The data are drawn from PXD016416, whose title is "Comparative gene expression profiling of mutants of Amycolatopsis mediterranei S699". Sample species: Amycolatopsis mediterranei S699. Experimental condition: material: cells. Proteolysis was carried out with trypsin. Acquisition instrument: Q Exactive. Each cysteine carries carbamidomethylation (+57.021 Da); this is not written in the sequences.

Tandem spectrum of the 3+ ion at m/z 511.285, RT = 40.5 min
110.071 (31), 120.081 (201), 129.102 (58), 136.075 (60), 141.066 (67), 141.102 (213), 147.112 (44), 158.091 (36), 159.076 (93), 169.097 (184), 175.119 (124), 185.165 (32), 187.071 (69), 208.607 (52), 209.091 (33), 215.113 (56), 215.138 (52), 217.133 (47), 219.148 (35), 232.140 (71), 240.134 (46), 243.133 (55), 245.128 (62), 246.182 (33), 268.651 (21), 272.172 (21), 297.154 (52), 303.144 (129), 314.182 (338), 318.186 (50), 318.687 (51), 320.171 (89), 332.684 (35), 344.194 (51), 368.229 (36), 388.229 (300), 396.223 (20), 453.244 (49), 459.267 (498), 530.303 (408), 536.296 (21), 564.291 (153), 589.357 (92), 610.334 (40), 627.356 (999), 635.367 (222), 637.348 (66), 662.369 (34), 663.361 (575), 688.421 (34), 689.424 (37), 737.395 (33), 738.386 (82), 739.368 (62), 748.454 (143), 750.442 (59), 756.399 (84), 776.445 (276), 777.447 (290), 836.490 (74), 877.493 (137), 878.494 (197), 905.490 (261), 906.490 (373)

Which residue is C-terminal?
Arginine, R.

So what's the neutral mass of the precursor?
The expression (m/z − 1.00728) × 3 evaluates to 1530.833 Da.

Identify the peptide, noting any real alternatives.
YRPFVIEPAAGVGR 0.99

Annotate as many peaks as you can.
immonium F 120.081; immonium Y 136.075; int. PA-CO 141.102; y1-NH3 158.091; int. PA 169.097; y1 175.119; y2-NH3 215.113; int. IE-CO 215.138; int. PF-CO 217.133; y2 232.140; int. PAA 240.134; int. IE 243.133; int. PF 245.128; int. PAAG 297.154; b2-NH3 303.144; y7++ 314.182; b2 320.171; int. PFV 344.194; y4 388.229; int. PAAGV 396.223; b7++ 453.244; y5 459.267; y6 530.303; a4 536.296; b4 564.291; y7-NH3 610.334; y7 627.356; a5 635.367; b5 663.361; y8-H2O 738.386; y8-NH3 739.368; a6 748.454; y8 756.399; b6 776.445; a7 877.493; b7 905.490